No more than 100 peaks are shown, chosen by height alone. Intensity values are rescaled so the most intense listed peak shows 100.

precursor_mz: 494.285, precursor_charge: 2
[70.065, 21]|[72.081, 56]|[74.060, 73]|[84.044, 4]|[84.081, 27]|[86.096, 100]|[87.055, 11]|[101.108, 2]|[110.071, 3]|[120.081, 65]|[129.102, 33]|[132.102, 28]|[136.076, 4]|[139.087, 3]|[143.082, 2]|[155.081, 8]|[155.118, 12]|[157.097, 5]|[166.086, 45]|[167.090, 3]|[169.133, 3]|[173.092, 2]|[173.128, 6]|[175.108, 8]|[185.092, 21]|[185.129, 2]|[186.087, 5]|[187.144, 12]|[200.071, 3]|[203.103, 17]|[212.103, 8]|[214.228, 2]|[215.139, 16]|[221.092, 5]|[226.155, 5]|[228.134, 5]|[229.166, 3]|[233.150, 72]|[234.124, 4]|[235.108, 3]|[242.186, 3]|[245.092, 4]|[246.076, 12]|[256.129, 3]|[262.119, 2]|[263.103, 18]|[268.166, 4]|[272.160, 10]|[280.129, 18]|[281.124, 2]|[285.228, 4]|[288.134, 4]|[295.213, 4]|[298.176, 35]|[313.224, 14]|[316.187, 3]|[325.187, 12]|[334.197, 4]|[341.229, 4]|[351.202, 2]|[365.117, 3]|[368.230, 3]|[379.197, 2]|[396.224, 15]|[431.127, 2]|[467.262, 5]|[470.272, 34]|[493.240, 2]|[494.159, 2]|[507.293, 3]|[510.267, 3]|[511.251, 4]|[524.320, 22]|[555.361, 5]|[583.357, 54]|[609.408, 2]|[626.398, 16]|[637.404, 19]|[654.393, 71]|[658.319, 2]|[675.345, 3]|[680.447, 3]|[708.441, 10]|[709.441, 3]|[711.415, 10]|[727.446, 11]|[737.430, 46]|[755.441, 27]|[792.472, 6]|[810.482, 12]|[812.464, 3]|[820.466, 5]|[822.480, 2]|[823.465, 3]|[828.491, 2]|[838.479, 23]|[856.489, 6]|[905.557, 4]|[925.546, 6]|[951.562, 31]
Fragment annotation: 70.07 = imm P; 84.08 = imm K-NH3; 86.10 = imm L/I; 87.06 = imm N; 101.11 = a1; 120.08 = imm F; 166.09 = y1; 167.09 = y1 13C; 242.19 = b2; 262.12 = y2-H2O; 263.10 = y2-NH3; 280.13 = y2; 285.23 = a3; 295.21 = b3-H2O; 313.22 = b3; 325.19 = int(PNL); 396.22 = int(IAPN); 507.29 = b5-NH3; 510.27 = int(PNLAN); 524.32 = b5; 609.41 = a6; 637.40 = b6; 658.32 = y6-NH3; 675.35 = y6; 680.45 = a7; 708.44 = b7; 709.44 = b7 13C; 822.48 = b8
Peptide: KIAPNLANF (confidence 0.99)
Elemental formula: C46H74N12O12
Intensity explained: 32%
Bonds covered: 6 of 8
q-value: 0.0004
Source protein: Alpha-1-antiproteinase (SERPINA1, P34955)
Location: 47-55
Measured neutral mass: 986.555 Da

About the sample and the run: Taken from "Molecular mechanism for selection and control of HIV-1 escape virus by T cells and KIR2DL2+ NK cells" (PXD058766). The study covers Homo sapiens and Human immunodeficiency virus 1. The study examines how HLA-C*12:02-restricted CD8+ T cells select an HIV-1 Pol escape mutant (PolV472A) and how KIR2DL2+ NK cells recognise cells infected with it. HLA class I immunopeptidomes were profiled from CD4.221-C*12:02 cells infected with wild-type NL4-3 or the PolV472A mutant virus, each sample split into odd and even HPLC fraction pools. Sample conditions: strain: CD4.221-C*12:02; material: B lymphoblastoid cells; treatment: HIV-1 NL4-3 PolV472A infection; genotype: virus Pol V472A mutant; time: 3 days post infection; extract: HLA class I peptides (W6/32 immunoprecipitation); fraction: even fraction pool. No enzymatic digestion preceded the measurement of these peptides. Source instrument: Q Exactive HF.